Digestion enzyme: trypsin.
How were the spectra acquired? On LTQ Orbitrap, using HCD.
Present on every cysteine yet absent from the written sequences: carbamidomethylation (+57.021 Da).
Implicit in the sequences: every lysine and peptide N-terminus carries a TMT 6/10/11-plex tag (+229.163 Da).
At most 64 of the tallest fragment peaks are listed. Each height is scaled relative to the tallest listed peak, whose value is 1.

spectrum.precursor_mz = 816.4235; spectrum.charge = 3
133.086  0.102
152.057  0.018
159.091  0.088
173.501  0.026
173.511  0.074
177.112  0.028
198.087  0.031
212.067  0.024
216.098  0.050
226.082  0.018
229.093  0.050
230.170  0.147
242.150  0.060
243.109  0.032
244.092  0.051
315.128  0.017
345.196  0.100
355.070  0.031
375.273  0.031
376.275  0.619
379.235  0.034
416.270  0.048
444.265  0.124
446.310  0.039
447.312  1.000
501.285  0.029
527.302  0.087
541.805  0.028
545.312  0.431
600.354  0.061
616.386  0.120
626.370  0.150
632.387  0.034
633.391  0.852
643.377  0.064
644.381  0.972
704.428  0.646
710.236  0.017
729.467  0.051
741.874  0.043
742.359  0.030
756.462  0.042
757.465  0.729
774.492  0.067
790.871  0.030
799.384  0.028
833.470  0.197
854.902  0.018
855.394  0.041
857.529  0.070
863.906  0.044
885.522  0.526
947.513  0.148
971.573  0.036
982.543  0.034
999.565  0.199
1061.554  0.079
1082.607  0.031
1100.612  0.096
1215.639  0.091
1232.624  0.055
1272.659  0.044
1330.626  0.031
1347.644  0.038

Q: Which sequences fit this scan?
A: DVTVLQNTDGNNNEAWAK, high, 99%

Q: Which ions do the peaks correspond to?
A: 159.091: Imm-W, 198.087: internal NT-H2O, 216.098: internal NT, 226.082: internal NE-H2O, 229.093: internal NN, 230.170: whole tag, 242.150: internal LQ, 243.109: internal QN, 244.092: internal NE, 315.128: internal NEA, 345.196: b1, 376.275: y1, 416.270: a2, 444.265: b2, 447.312: y2, 527.302: b3-H2O, 545.312: b3, 616.386: a4, 626.370: b4-H2O, 633.391: y3, 644.381: b4, 704.428: y4, 729.467: a5, 757.465: b5, 833.470: y5, 857.529: a6, 885.522: b6, 947.513: y6, 971.573: a7, 982.543: b7-NH3, 999.565: b7, 1061.554: y7, 1082.607: b8-H2O, 1100.612: b8, 1215.639: b9, 1232.624: y9, 1272.659: b10, 1330.626: y10-NH3, 1347.644: y10